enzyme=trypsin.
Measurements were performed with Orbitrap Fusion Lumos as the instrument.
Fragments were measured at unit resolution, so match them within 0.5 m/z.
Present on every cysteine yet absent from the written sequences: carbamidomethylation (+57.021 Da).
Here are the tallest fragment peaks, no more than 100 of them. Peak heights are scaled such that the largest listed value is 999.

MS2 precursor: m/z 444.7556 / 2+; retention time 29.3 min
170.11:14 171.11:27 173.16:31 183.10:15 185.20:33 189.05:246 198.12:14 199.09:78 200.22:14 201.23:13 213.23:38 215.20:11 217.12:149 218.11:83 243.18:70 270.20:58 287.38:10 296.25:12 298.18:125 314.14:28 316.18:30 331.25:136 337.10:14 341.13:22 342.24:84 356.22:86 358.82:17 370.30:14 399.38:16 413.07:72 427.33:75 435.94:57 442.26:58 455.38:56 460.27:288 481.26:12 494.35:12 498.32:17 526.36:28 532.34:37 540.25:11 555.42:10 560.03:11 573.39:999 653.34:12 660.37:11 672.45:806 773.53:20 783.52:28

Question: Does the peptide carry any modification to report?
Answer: None.

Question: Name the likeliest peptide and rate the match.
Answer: DTVIELAK
How sure: 99%

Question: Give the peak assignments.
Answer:
573.39 y5
672.45 y6
460.27 y4
189.05 a2
217.12 b2
331.25 y3
298.18 b3-H2O
199.09 b2-H2O
442.26 y4-H2O
435.94 p-H2O²⁺
316.18 b3
314.14 y3-NH3